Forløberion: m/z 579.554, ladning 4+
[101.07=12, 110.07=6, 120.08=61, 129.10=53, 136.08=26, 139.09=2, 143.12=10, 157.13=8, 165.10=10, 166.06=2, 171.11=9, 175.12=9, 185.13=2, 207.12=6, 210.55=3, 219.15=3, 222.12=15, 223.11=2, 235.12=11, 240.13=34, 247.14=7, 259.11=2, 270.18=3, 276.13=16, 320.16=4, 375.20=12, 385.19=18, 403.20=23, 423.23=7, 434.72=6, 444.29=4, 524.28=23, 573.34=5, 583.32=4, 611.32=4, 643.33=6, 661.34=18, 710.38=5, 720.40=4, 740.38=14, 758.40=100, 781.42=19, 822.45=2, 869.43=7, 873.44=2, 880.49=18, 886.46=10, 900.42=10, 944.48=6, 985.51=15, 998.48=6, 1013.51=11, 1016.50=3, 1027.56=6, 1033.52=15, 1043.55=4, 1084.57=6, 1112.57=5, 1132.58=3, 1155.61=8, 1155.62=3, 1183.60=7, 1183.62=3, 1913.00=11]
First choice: (-17.03)-QKYPDREIVAVFQPHTFTR
Conf.: 0.99
Competing matches: nothing close
Calculated mass: 2314.1859 Da; Matched intensity: 75%; Backbone bonds with an ion: 13 of 18; Protein: UDP-N-acetylmuramate--L-alanine ligase (murC, P40778); Protein positions: 329-347; Species: Bacillus subtilis; Observed mass: 2314.187 Da
Fragment matches:
y1: 175.12
y3: 423.23
y4: 524.28
y5: 661.34
y6: 758.40
y7: 886.46
y8: 1033.52
y9: 1132.58
y16: 1913.00
b2: 240.13
b3: 403.20
b7: 900.42
b8: 1013.51
b9: 1112.57
b10: 1183.60
y5-H2O: 643.33
y6-H2O: 740.38
y7-NH3: 869.43
y8-NH3: 1016.50
b2-H2O: 222.12
b2-NH3: 223.11
b3-H2O: 385.19
a3: 375.20
a8: 985.51
a9: 1084.57
a10: 1155.62
internal-VA-CO: 143.12
internal-VA: 171.11
internal-PH-CO: 207.12
internal-VF-CO: 219.15
internal-PH: 235.12
internal-VF: 247.14
internal-VAV: 270.18
internal-FQ: 276.13
internal-PDREIV: 710.38
immonium Q: 101.07
immonium H: 110.07
immonium F: 120.08
immonium Y: 136.08

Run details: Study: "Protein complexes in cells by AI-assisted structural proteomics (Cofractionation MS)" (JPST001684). Sampled organism(s): Bacillus subtilis subsp. subtilis str. 168. The sample: strain: 168. Proteolysis was carried out with trypsin. What were the spectra measured on? Q Exactive.